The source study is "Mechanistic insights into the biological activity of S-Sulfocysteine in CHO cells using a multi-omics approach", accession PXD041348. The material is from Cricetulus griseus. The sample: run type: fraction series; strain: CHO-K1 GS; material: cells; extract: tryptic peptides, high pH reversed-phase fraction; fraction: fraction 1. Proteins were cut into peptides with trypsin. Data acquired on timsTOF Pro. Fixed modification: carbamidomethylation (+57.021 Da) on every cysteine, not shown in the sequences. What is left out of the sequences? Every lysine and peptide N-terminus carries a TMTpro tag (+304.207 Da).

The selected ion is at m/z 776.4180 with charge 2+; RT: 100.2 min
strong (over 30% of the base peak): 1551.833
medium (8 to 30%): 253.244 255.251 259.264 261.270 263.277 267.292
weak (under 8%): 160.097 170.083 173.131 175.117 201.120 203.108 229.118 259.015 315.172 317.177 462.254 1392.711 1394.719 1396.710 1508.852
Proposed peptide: EEVVTVETWR
Posterior probability: 0.60
Could also be: anything else 0.40
Precursor neutral mass: 1550.821 Da
Ions assigned: parent (1551.833), y1 (175.117), y3 (462.254)